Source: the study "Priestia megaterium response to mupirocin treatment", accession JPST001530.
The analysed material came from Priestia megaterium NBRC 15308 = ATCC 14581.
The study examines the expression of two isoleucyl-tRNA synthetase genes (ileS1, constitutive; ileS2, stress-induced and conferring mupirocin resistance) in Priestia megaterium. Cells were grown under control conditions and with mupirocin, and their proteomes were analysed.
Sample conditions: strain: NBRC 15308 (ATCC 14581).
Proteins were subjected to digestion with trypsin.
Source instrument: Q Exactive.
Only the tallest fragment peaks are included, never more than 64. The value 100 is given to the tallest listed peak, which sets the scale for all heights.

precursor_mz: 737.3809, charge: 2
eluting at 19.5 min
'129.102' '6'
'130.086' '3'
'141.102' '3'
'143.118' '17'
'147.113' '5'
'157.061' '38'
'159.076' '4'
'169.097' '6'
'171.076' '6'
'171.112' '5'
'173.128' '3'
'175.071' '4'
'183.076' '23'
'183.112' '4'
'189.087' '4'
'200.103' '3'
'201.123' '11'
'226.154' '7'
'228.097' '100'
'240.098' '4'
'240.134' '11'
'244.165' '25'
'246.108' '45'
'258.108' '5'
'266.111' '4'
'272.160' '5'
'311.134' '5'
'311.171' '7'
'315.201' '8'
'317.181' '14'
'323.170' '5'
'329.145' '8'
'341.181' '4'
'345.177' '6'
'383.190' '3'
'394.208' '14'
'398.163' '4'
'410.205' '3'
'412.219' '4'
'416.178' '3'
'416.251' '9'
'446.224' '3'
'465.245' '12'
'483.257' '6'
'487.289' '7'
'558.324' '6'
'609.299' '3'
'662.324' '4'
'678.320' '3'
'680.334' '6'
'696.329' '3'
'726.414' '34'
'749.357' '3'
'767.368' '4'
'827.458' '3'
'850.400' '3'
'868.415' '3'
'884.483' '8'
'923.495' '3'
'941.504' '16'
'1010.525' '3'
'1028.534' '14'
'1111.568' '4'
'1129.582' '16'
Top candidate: SSAVTSGGTPAAATAPK - 99%
PTMs: none
Theoretical neutral mass: 1472.7471 Da
Share of listed intensity explained: 79%
Bond coverage: 14 of 16
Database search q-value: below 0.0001
Source protein: Flagellin (BG04_3376, A0A0B6A9C8)
Position in protein: 141-157
Measured neutral mass: 1472.747 Da
What each peak is: {"147.11": "y1", "244.17": "y2", "315.20": "y3", "416.25": "y4", "487.29": "y5", "558.32": "y6", "726.41": "y8", "827.46": "y9", "884.48": "y10", "941.50": "y11", "1028.53": "y12", "1129.58": "y13", "175.07": "b2", "246.11": "b3", "345.18": "b4", "446.22": "b5", "129.10": "y1-H2O", "130.09": "y1-NH3", "226.15": "y2-H2O", "923.50": "y11-H2O", "1010.53": "y12-H2O", "1111.57": "y13-H2O", "157.06": "b2-H2O", "228.10": "b3-H2O", "317.18": "a4", "141.10": "internal PA-CO", "143.12": "internal AV-CO", "159.08": "internal SA", "169.10": "internal PA", "171.08": "internal TS-H2O", "171.11": "internal AV", "173.13": "internal VT-CO", "183.11": "internal VT-H2O", "189.09": "internal TS", "201.12": "internal VT", "240.13": "internal PAA", "272.16": "internal AVT", "311.17": "internal PAAA", "341.18": "internal TPAA", "412.22": "internal PAAAT", "483.26": "internal PAAATA"}